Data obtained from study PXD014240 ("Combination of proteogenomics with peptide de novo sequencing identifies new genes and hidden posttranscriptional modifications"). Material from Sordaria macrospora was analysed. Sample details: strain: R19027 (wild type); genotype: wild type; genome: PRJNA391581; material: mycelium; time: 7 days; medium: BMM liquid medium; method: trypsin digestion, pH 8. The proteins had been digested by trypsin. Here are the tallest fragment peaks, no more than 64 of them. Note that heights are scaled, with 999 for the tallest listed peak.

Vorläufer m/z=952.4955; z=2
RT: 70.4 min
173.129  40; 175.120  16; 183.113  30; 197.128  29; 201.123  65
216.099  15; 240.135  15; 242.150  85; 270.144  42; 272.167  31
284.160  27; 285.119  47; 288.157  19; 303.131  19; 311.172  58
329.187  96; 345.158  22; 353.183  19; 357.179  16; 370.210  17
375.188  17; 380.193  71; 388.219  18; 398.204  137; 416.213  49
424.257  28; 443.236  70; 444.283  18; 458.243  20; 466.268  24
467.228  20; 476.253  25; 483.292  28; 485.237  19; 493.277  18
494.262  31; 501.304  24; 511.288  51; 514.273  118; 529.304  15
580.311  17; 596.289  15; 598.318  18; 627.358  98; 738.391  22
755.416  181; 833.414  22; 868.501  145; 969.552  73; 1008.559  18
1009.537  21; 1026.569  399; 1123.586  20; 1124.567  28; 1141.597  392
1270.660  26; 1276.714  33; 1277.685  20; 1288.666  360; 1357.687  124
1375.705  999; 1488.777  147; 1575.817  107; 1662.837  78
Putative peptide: GAISSISFDGTIQLANGPR (confidence 0.99)
Modifications: none | Chemical formula: C82H134N24O28 | Calculated mass: 1902.9799 Da | Precursor mass error: -1.8 ppm | Intensity explained: 87% | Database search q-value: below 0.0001 | From protein: Uncharacterized protein (SMACR_07603, A0A8S8ZY62) | Protein positions: 69-87 | Precursor neutral mass: 1902.976 Da | Residues whose order the peaks leave open: G1-I3
Peak annotations: y(1) at 175.120; y(2) at 272.167; y(4) at 443.236; y(5) at 514.273; y(6) at 627.358; y(7) at 755.416; y(8) at 868.501; y(9) at 969.552; y(10) at 1026.569; y(11) at 1141.597; y(12) at 1288.666; y(13) at 1375.705; y(14) at 1488.777; y(16) at 1662.837; b(3) at 242.150; b(4) at 329.187; b(5) at 416.213; b(6) at 529.304; b(16) at 1575.817; y(7)-NH3 at 738.391; y(10)-H2O at 1008.559; y(10)-NH3 at 1009.537; y(11)-H2O at 1123.586; y(11)-NH3 at 1124.567; y(12)-H2O at 1270.660; y(13)-H2O at 1357.687; b(4)-H2O at 311.172; b(5)-H2O at 398.204; b(6)-H2O at 511.288; b(7)-H2O at 598.318; a(5) at 388.219; a(6) at 501.304; internal IS-CO at 173.129; internal IS-H2O at 183.113; internal IS at 201.123; internal ISS-H2O at 270.144; internal ISS at 288.157; internal SSIS at 375.188